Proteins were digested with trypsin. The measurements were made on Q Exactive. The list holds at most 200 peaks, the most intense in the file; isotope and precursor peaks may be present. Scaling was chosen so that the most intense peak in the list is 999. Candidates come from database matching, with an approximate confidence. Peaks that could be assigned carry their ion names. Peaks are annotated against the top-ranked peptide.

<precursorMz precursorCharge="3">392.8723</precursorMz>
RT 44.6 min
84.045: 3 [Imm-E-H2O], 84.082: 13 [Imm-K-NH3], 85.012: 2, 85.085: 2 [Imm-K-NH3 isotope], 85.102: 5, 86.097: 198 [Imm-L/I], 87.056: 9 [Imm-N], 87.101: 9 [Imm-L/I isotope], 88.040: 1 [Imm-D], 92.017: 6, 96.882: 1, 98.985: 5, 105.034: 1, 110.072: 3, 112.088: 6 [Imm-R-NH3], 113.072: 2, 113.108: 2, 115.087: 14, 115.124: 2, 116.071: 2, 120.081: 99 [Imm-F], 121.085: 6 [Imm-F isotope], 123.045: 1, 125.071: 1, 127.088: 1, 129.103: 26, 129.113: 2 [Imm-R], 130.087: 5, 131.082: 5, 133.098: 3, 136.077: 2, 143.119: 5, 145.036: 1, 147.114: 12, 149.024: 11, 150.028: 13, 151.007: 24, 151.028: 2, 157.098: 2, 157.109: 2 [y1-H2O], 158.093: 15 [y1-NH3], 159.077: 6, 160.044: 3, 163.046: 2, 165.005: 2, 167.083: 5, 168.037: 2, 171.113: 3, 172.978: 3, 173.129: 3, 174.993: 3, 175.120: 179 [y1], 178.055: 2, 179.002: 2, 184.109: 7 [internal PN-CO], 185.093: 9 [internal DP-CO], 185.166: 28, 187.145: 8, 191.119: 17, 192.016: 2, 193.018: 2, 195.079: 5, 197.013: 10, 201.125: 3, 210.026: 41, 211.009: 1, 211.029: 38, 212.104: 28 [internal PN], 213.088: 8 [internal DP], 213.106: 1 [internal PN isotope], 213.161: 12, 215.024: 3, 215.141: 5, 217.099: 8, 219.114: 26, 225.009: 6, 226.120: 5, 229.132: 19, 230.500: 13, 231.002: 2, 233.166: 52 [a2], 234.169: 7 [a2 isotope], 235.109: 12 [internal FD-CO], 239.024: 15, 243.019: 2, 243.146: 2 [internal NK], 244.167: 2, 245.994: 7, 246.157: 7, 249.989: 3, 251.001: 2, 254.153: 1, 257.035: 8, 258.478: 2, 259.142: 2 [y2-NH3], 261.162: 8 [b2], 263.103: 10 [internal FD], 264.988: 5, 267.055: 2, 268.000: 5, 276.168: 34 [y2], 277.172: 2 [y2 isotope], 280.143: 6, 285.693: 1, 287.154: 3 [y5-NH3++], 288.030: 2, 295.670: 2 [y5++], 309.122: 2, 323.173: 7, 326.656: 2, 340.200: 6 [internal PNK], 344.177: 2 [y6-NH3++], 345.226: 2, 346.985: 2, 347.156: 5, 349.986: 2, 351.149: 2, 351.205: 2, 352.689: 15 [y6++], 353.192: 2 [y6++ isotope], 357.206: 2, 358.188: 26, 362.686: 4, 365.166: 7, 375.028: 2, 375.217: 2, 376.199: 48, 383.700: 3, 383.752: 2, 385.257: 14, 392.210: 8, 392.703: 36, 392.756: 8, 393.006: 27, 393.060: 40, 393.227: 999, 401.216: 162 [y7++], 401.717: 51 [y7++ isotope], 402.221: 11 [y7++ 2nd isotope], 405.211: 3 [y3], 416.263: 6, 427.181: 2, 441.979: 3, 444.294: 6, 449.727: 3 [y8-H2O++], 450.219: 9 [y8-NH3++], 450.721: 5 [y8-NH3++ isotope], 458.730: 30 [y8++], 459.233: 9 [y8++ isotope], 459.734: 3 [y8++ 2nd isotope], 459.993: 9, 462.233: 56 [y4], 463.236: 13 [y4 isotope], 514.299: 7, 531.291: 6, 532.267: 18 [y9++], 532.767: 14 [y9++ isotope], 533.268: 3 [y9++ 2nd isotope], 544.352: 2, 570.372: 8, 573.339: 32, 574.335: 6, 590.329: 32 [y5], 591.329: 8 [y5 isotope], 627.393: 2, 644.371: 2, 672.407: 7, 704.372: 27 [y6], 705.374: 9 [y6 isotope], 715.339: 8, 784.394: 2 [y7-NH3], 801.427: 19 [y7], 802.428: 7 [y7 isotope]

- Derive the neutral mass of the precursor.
  Computed: 1175.595 Da. Method: (m/z − 1.00728) × 3.

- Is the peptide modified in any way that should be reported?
  No, nothing to report.

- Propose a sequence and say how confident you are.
  LFDPNKGETR
Certainty: 0.99